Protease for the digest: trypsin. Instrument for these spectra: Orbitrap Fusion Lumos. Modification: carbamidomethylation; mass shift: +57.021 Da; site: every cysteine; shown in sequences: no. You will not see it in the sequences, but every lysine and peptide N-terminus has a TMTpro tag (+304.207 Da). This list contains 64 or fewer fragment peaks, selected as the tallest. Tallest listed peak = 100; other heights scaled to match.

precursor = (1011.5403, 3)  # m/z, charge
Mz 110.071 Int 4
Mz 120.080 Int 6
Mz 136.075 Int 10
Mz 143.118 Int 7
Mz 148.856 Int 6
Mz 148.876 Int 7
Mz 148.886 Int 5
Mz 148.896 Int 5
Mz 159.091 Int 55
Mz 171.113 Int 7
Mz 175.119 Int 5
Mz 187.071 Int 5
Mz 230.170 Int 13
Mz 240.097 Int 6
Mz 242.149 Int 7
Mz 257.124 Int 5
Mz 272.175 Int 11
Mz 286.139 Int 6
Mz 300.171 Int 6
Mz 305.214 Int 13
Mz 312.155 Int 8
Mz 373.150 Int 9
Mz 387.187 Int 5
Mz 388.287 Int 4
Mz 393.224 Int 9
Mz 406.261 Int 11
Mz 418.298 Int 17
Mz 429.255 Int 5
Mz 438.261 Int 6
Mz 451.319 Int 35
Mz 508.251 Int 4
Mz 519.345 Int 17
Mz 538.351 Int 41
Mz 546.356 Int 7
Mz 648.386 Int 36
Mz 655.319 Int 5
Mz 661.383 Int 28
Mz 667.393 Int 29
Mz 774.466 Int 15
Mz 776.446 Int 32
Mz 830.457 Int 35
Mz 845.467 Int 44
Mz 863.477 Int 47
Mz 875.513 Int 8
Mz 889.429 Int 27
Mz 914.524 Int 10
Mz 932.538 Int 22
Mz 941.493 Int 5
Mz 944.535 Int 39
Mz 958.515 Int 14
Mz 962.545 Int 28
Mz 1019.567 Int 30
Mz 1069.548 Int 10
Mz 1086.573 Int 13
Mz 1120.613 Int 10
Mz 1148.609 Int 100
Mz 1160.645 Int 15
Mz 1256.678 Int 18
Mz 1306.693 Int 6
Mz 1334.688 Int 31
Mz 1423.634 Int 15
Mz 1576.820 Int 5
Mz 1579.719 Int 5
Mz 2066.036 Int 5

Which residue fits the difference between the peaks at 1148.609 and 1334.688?
Observed 186.079, residue mass 186.079, matched to tryptophan (W).

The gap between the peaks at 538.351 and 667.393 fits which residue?
The step is 129.042; glutamate (E) has residue mass 129.043 and matches it.

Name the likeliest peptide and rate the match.
  TLEQSVGEWLESIGLQQYESK, confident, 99%

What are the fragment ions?
136.075 [imm. Y] | 143.118 [int. IG-CO] | 159.091 [imm. W] | 171.113 [int. IG] | 187.071 [int. GE] | 242.149 [int. LQ] | 257.124 [int. QQ] | 272.175 [int. WL-CO] | 286.139 [int. VGE] | 300.171 [int. WL] | 305.214 [tag ion] | 373.150 [int. GEW] | 387.187 [int. ESIG] | 406.261 [b1] | 451.319 [y1] | 519.345 [b2] | 538.351 [y2] | 648.386 [b3] | 667.393 [y3] | 776.446 [b4] | 830.457 [y4] | 845.467 [b5-H2O] | 863.477 [b5] | 941.493 [y5-NH3] | 944.535 [b6-H2O] | 958.515 [y5] | 962.545 [b6] | 1019.567 [b7] | 1069.548 [y6-NH3] | 1086.573 [y6] | 1120.613 [a8] | 1148.609 [b8] | 1256.678 [y8] | 1306.693 [a9] | 1334.688 [b9] | 1576.820 [b11]
Looks chimeric with: IQDLTGLDVSTAEELQVANYGVGGQYEPHFDFAR [z=4] - 175.119 [y1] | 393.224 [y3] | 508.251 [y4] | 546.356 [b2] | 655.319 [y5] | 661.383 [b3] | 774.466 [b4] | 875.513 [b5] | 889.429 [y7] | 932.538 [b6] | 1160.645 [b8] | 1423.634 [y12] | 1579.719 [y14]